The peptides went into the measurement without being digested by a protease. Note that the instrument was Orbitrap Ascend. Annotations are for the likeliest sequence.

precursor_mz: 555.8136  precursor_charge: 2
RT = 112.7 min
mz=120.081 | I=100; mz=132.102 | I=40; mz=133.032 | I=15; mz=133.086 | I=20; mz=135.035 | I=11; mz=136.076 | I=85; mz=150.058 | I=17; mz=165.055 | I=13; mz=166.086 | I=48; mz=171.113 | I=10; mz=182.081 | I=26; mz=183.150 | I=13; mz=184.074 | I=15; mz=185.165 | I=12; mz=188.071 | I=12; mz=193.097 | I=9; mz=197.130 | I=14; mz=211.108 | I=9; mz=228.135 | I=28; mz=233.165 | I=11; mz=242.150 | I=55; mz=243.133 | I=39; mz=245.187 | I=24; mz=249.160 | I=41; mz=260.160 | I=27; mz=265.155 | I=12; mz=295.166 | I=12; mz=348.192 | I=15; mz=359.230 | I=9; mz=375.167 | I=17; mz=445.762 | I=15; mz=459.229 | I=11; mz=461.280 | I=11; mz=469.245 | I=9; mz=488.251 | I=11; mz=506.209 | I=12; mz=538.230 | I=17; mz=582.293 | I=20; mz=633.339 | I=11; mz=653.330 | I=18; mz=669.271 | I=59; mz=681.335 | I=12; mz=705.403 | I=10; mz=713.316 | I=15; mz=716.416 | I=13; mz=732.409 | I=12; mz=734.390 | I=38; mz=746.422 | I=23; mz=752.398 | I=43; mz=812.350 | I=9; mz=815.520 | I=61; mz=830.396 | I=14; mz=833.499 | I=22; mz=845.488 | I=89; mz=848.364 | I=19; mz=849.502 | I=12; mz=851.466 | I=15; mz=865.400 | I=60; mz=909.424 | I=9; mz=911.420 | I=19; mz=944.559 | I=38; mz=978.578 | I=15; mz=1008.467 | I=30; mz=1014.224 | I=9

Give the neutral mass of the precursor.
The value is 1109.613 Da, the product of (m/z − 1.00728) and 2.

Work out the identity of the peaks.
120.081 immonium F | 136.076 immonium Y | 242.150 y_2-18 | 752.398 b_6 | 249.160 a_2 | 132.102 y_1 | 243.133 y_2-17 | 734.390 b_6-18 | 260.160 y_2 | 653.330 b_5 | 851.466 b_7 | 348.192 int(TFV) | 488.251 b_4-18 | 359.230 y_3

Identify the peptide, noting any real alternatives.
LYQTFVVQL (99%)

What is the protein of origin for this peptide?
Cytokine receptor common subunit gamma (IL2RG, P31785), residues 124 to 132.

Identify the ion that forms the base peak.
For m/z 120.081, the assignment is immonium F: the immonium ion of phenylalanine.

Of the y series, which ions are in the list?
y1, y2 and y3.

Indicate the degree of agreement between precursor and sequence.
A theoretical m/z of 555.8133 puts the error at +0.5 ppm.